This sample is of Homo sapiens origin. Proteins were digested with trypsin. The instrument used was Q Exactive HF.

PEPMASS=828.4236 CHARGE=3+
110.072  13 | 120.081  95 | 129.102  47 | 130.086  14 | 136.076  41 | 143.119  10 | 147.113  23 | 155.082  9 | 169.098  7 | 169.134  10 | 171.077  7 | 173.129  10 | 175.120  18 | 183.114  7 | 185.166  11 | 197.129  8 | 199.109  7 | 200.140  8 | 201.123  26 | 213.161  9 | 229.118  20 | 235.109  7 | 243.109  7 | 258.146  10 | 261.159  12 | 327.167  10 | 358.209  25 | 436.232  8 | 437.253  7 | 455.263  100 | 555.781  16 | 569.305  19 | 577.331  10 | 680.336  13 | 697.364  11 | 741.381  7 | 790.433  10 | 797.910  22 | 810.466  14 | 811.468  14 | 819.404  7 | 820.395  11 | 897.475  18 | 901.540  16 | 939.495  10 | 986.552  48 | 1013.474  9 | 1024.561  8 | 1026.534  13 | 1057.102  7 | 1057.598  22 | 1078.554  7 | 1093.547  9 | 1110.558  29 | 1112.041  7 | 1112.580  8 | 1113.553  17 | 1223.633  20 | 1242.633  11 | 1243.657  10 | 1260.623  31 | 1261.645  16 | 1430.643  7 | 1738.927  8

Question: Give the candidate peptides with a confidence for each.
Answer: KTYIASFQNGIFSESLQNPPGGK (99%)

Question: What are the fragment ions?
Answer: 147.113 y1 +K; 261.159 y3 +GG; 358.209 y4 +P; 455.263 y5 +P; 569.305 y6 +N; 697.364 y7 +Q; 897.475 y9 +SL; 1026.534 y10 +E; 1113.553 y11 +S; 1260.623 y12 +F; 577.331 b5; 939.495 b8 +SFQ; 1110.558 b10 +NG; 555.781 b10 2+; 1223.633 b11 +I; 129.102 y1-H2O; 130.086 y1-NH3; 680.336 y7-NH3; 155.082 internal PG; 173.129 internal SL-CO; 183.114 internal SL-H2O; 201.123 internal SL; 235.109 internal SF; 243.109 internal QN; 120.081 imm(F); 136.076 imm(Y)